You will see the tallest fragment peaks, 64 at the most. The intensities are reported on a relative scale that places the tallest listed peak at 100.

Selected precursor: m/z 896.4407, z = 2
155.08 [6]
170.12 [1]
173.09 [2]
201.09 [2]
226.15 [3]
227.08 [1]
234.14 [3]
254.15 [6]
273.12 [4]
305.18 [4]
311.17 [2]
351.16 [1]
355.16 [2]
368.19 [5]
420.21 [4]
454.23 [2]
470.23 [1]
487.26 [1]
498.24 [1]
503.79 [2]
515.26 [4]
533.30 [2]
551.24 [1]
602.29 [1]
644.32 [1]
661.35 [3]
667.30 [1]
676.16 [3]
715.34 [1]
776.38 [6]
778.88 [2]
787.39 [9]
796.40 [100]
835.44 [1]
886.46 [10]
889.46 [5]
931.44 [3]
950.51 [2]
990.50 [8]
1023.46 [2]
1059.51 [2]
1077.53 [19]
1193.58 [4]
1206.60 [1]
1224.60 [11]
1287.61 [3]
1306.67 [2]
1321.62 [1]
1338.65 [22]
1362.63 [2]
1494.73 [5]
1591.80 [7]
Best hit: AEPGVNFSTLDQLDASK (99%)
Chemical formula: C77H122N20O29 | Calculated mass: 1790.8687 Da | Error: -1.0 ppm | Share of listed intensity explained: 81% | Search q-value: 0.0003 | Neutral mass: 1790.867 Da | Order not shown by the fragments: A1-E2, S16-K17
Annotation:
155.08 [6] (PG internal)
170.12 [1] (?)
173.09 [2] (a2)
201.09 [2] (b2)
226.15 [3] (?)
227.08 [1] (?)
234.14 [3] (y2)
254.15 [6] (PGV internal)
273.12 [4] (?)
305.18 [4] (y3)
311.17 [2] (?)
351.16 [1] (?)
355.16 [2] (b4)
368.19 [5] (PGVN internal)
420.21 [4] (y4)
454.23 [2] (b5)
470.23 [1] (?)
487.26 [1] (?)
498.24 [1] (?)
503.79 [2] (?)
515.26 [4] (PGVNF internal)
533.30 [2] (y5)
551.24 [1] (b6-NH3)
602.29 [1] (PGVNFS internal)
644.32 [1] (y6-NH3)
661.35 [3] (y6)
667.30 [1] (?)
676.16 [3] (?)
715.34 [1] (b7)
776.38 [6] (y7)
778.88 [2] (?)
787.39 [9] (y15-H2O^2)
796.40 [100] (y15^2)
835.44 [1] (?)
886.46 [10] (?)
889.46 [5] (y8)
931.44 [3] (?)
950.51 [2] (?)
990.50 [8] (y9)
1023.46 [2] (?)
1059.51 [2] (?)
1077.53 [19] (y10)
1193.58 [4] (?)
1206.60 [1] (y11-H2O)
1224.60 [11] (y11)
1287.61 [3] (?)
1306.67 [2] (?)
1321.62 [1] (y12-NH3)
1338.65 [22] (y12)
1362.63 [2] (?)
1494.73 [5] (y14)
1591.80 [7] (y15)

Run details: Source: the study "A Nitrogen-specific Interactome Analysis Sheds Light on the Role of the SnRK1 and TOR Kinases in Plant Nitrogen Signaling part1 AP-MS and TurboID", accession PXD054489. This sample is of Arabidopsis thaliana origin. Sample details: strain: PSB-D cell culture; material: cell suspension culture cells. Digested with trypsin. For these measurements the instrument was Q Exactive.